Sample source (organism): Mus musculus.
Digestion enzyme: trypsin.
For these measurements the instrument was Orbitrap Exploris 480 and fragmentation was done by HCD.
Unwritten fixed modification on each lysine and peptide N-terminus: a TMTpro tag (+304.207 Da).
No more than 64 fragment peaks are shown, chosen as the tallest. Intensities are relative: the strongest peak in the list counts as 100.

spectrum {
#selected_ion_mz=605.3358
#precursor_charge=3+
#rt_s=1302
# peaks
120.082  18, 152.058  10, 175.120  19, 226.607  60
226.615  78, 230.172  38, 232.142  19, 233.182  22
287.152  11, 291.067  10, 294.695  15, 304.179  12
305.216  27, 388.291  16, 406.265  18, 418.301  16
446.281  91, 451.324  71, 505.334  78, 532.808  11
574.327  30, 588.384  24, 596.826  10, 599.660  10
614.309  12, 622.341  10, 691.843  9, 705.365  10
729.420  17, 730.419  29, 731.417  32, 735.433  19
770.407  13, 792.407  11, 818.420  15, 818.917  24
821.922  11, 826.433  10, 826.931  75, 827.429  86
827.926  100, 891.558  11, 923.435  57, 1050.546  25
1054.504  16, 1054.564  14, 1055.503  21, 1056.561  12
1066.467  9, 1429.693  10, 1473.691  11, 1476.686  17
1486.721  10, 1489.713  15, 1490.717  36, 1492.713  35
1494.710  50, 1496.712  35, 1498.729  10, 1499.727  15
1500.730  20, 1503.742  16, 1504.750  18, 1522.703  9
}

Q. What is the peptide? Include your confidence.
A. TSEEGDFRHK, probability 0.90

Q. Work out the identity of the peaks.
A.
F immonium 120.082
y2^2 294.695
whole tag 305.216
b1 406.265
y4^2 446.281
y1 451.324
y2 588.384
y7^2 596.826
precursor-NH3^3 599.660
b3 622.341
y4 891.558
b6 923.435

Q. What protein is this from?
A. Junctional adhesion molecule C (Jam3, Q9D8B7), residues 296 to 305.